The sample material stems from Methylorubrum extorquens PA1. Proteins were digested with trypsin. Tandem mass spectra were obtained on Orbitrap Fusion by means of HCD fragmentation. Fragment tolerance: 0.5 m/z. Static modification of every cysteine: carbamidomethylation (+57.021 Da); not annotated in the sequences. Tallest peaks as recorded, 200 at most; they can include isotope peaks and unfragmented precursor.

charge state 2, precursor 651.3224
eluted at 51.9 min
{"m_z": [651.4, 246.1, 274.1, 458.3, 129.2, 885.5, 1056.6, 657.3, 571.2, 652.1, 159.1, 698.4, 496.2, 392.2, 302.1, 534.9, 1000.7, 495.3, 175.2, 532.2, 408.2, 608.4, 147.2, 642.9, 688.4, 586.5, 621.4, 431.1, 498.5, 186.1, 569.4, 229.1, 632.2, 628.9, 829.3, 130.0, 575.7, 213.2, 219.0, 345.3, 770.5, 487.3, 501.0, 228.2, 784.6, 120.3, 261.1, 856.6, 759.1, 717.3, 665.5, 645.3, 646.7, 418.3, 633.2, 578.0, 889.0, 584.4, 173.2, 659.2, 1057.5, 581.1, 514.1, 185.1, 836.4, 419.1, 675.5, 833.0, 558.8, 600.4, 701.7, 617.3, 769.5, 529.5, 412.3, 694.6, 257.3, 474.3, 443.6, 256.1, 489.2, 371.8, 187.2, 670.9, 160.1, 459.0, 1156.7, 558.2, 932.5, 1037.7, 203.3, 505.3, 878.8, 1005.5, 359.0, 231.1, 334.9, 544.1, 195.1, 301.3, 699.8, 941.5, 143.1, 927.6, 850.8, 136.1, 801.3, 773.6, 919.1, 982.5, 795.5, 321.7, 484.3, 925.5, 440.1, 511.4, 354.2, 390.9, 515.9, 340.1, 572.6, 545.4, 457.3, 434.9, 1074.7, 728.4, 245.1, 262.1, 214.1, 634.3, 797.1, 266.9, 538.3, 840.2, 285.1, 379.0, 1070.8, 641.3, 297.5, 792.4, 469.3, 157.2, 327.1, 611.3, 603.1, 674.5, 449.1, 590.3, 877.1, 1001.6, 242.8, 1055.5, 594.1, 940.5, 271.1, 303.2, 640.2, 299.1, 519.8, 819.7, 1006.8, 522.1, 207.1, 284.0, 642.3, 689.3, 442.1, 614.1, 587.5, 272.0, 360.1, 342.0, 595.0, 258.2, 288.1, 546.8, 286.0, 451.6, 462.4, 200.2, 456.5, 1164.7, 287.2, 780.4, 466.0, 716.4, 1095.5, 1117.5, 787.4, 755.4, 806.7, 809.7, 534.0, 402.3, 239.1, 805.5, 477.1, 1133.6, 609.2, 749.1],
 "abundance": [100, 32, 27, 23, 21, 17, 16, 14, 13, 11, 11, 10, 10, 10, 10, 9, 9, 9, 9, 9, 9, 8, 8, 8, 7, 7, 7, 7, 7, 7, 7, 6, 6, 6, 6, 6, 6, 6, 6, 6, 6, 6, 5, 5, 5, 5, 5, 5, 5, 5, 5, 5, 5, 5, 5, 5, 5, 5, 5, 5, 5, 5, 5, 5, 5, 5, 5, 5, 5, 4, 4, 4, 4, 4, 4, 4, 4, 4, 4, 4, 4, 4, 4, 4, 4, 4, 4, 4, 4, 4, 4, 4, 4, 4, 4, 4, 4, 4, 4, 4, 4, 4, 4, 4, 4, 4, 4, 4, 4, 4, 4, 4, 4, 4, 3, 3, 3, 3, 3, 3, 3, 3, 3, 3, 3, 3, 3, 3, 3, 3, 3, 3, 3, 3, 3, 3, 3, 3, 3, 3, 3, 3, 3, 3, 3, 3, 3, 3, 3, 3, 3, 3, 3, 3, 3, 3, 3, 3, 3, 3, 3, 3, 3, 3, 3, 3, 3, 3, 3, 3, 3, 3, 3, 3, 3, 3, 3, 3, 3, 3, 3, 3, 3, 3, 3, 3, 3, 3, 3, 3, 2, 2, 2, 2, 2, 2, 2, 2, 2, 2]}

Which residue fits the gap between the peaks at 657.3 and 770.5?
Measured gap 113.2 versus residue mass 113.1: a match to leucine or isoleucine (L/I).

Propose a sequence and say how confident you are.
1) DWDDLAKPDVK [99%]

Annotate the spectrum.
[(147.2, "y1"), (246.1, "y2"), (458.3, "y4"), (586.5, "y5"), (657.3, "y6"), (770.5, "y7"), (885.5, "y8"), (302.1, "b2"), (532.2, "b4"), (645.3, "b5"), (716.4, "b6"), (941.5, "b8"), (1056.6, "b9"), (129.2, "y1-18"), (514.1, "b4-18"), (698.4, "b6-18"), (274.1, "a2"), (159.1, "immonium W"), (587.5, "y5 M+1"), (1057.5, "b9 M+1")]

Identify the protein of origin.
Sulfate ABC transporter substrate-binding protein (KEC54_03190, A0AAX3WGA7), residues 153 to 163 (shared; other genes: 2).

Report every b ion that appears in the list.
b2, b4, b5, b6, b8 and b9.

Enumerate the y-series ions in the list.
y1, y2, y4, y5, y6, y7 and y8.

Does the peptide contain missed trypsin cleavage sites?
None.